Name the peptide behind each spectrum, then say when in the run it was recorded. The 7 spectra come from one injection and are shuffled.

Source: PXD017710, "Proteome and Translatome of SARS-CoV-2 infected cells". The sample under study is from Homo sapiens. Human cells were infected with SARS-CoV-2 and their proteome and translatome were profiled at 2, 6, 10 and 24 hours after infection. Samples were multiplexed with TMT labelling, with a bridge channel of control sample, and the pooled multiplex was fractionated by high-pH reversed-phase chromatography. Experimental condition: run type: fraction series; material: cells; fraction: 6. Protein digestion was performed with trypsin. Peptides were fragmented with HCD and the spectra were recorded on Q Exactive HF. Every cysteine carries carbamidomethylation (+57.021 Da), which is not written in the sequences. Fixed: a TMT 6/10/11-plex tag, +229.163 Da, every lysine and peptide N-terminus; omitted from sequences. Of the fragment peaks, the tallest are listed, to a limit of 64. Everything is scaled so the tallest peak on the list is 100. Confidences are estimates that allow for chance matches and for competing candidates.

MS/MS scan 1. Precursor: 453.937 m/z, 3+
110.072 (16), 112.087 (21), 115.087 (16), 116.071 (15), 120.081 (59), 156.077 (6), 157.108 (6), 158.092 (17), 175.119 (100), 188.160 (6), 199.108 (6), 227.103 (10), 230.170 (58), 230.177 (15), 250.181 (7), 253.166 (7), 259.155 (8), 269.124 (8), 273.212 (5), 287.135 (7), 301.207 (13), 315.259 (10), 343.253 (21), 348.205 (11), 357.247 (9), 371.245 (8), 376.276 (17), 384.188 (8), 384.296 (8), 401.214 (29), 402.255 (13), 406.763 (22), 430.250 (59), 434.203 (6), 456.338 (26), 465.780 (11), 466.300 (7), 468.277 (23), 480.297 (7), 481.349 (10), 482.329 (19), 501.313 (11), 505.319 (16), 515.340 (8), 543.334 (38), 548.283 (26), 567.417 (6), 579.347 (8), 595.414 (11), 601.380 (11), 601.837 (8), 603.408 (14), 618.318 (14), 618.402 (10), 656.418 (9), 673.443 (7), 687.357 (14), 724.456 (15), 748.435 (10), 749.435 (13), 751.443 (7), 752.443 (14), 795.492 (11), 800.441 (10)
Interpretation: AELLRFPER - 99%
Matched peaks: 112.087: imm. R-NH3 | 120.081: imm. F | 157.108: y1-H2O | 158.092: y1-NH3 | 175.119: y1 | 199.108: internal PE-CO | 227.103: internal PE | 230.170: whole tag | 273.212: a1 | 287.135: y2-NH3 | 301.207: b1 | 384.188: y3-NH3 | 401.214: y3 | 402.255: a2 | 406.763: b5 2+ | 430.250: b2 | 465.780: y7 2+ | 480.297: b6 2+ | 515.340: a3 | 543.334: b3 | 548.283: y4 | 656.418: b4 | 687.357: y5-NH3 | 795.492: b5-NH3 | 800.441: y6-NH3
RT: 64.7 min

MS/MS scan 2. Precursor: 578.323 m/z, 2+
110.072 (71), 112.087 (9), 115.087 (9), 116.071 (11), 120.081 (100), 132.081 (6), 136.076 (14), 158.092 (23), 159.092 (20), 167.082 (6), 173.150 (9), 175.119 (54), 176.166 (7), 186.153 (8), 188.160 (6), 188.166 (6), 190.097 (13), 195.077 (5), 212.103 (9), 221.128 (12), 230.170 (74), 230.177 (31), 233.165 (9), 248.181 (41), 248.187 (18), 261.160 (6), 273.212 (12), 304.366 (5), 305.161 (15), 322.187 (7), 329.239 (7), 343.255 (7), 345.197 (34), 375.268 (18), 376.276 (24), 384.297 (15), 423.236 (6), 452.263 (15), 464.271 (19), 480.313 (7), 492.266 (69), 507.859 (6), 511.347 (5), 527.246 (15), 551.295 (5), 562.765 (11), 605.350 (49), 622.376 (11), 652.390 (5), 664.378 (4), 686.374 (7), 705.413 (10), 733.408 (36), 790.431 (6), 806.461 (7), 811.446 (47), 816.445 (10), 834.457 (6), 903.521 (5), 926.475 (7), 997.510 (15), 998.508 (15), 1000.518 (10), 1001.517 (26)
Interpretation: DFLQTFR - 99%
Matched peaks: 112.087: imm. R-NH3 | 120.081: imm. F | 158.092: y1-NH3 | 175.119: y1 | 230.170: whole tag | 233.165: internal FL-CO | 261.160: internal FL | 305.161: y2-NH3 | 322.187: y2 | 345.197: b1 | 423.236: y3 | 464.271: a2 | 492.266: b2 | 551.295: y4 | 605.350: b3 | 664.378: y5 | 705.413: a4 | 733.408: b4 | 806.461: a5 | 811.446: y6 | 816.445: b5-H2O | 834.457: b5
RT: 79.7 min

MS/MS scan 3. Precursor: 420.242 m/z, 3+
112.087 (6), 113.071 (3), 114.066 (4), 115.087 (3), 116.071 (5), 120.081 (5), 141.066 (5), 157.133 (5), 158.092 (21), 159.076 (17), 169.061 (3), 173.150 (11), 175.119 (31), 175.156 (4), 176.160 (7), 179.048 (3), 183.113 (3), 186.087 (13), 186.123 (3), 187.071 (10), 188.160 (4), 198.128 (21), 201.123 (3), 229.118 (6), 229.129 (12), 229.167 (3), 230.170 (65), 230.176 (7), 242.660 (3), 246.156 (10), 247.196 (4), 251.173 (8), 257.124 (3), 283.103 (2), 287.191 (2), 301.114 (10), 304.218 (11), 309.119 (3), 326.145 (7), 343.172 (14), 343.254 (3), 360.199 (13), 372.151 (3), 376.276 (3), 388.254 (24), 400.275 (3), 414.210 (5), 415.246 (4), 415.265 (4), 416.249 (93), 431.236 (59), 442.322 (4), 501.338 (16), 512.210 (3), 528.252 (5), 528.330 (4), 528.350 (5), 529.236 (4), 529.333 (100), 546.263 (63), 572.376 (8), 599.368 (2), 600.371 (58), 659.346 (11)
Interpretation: WLAIDANAR - 99%
Matched peaks: 112.087: imm. R-NH3 | 158.092: y1-NH3 | 159.076: internal DA-CO | 175.119: y1 | 186.087: internal AN | 187.071: internal DA | 201.123: internal ID-CO | 229.118: internal ID | 229.129: y2-NH3 | 230.170: whole tag | 246.156: y2 | 257.124: internal ANA | 301.114: internal DAN | 343.172: y3-NH3 | 360.199: y3 | 372.151: internal DANA | 388.254: a1 | 414.210: y4-NH3 | 416.249: b1 | 431.236: y4 | 501.338: a2 | 528.252: y5-H2O | 529.236: y5-NH3 | 529.333: b2 | 546.263: y5 | 572.376: a3 | 600.371: b3 | 659.346: y6
RT: 76.0 min

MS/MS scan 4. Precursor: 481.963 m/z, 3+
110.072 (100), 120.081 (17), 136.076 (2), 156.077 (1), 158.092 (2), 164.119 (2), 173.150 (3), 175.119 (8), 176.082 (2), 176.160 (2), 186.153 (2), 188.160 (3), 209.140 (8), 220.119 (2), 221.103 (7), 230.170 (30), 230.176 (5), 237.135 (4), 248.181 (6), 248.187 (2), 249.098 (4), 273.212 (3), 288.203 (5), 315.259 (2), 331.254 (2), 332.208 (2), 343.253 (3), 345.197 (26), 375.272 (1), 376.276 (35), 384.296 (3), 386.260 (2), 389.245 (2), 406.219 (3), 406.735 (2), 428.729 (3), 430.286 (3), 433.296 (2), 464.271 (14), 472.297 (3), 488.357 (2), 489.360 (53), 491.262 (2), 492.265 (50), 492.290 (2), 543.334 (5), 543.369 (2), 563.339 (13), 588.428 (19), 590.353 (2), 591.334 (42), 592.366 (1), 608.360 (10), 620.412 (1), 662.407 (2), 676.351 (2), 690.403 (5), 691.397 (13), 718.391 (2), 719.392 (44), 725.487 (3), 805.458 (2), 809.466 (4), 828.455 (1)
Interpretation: DFVQHVLK - 99%
Matched peaks: 110.072: imm. H | 120.081: imm. F | 209.140: internal HV-CO | 230.170: whole tag | 237.135: internal HV | 345.197: b1 | 376.276: y1 | 428.729: b5 2+ | 464.271: a2 | 489.360: y2 | 492.265: b2 | 563.339: a3 | 588.428: y3 | 591.334: b3 | 691.397: a4 | 719.392: b4 | 725.487: y4
RT: 64.2 min

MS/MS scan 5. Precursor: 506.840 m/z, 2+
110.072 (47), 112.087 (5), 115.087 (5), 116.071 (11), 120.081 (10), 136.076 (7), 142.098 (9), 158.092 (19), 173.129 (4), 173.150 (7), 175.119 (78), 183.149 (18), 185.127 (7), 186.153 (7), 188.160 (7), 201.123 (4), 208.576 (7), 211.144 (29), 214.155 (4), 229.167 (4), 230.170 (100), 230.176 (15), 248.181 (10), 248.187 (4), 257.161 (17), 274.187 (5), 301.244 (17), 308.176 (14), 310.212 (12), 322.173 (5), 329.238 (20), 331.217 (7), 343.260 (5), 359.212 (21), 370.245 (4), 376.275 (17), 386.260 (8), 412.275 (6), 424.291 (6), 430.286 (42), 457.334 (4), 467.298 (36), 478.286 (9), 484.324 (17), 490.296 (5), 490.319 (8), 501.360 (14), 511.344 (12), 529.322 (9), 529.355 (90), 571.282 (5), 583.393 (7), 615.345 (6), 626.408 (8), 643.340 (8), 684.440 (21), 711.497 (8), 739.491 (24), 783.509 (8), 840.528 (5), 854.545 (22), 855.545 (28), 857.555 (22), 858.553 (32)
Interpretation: VTVPLVR - 99%
Matched peaks: 112.087: imm. R-NH3 | 158.092: y1-NH3 | 173.129: internal TV-CO | 175.119: y1 | 183.149: internal PL-CO | 201.123: internal TV | 211.144: internal PL | 230.170: whole tag | 257.161: y2-NH3 | 274.187: y2 | 301.244: a1 | 310.212: internal VPL | 329.238: b1 | 370.245: y3-NH3 | 412.275: b2-H2O | 430.286: b2 | 467.298: y4-NH3 | 484.324: y4 | 501.360: a3 | 511.344: b3-H2O | 529.355: b3 | 583.393: y5 | 626.408: b4 | 684.440: y6 | 711.497: a5 | 739.491: b5
RT: 64.2 min

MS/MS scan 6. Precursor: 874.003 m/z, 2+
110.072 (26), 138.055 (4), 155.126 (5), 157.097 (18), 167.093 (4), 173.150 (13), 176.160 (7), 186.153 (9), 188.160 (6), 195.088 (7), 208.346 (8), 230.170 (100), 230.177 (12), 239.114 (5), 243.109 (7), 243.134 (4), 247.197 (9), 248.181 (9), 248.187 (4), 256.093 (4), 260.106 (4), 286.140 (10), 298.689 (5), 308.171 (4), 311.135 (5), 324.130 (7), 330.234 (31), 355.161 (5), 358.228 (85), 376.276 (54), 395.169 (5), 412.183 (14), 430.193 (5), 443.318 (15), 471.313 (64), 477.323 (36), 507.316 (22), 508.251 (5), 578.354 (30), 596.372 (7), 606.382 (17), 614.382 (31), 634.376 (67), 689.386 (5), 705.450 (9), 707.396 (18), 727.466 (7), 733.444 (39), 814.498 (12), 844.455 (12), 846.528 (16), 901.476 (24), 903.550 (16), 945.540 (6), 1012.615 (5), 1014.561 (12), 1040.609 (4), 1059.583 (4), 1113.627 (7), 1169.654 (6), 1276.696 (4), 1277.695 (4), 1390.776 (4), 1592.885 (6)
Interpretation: QLYVLGHEAMK - 99%
Matched peaks: 110.072: imm. H | 167.093: internal GH-CO | 195.088: internal GH | 230.170: whole tag | 308.171: internal LGH | 324.130: internal GHE | 330.234: a1 | 358.228: b1 | 376.276: y1 | 395.169: internal GHEA | 443.318: a2 | 471.313: b2 | 507.316: y2 | 578.354: y3 | 606.382: a3 | 634.376: b3 | 689.386: y4-H2O | 705.450: a4 | 707.396: y4 | 733.444: b4 | 844.455: y5 | 846.528: b5 | 901.476: y6 | 903.550: b6 | 1012.615: a7 | 1014.561: y7 | 1040.609: b7 | 1113.627: y8 | 1169.654: b8 | 1276.696: y9 | 1277.695: y9 isotope
RT: 68.8 min

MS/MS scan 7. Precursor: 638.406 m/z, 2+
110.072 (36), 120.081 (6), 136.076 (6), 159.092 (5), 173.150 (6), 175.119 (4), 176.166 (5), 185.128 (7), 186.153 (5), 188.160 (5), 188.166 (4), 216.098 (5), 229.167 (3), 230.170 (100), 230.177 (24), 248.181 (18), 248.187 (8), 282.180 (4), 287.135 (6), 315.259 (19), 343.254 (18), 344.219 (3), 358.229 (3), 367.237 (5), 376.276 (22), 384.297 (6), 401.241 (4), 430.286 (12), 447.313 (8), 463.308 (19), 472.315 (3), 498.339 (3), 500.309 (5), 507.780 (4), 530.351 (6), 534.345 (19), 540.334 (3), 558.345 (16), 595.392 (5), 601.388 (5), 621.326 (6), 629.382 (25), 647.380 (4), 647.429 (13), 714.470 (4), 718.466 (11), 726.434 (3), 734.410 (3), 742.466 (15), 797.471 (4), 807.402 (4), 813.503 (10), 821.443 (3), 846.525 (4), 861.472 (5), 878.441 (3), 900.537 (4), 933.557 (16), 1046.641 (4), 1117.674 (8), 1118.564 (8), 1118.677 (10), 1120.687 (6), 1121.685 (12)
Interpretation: ISQALASK - 99%
Matched peaks: 230.170: whole tag | 287.135: internal SQA | 315.259: a1 | 343.254: b1 | 376.276: y1 | 430.286: b2 | 463.308: y2 | 530.351: a3 | 534.345: y3 | 540.334: b3-H2O | 558.345: b3 | 601.388: a4 | 629.382: b4 | 647.429: y4 | 714.470: a5 | 718.466: y5 | 742.466: b5 | 813.503: b6 | 846.525: y6 | 900.537: b7 | 933.557: y7
RT: 56.5 min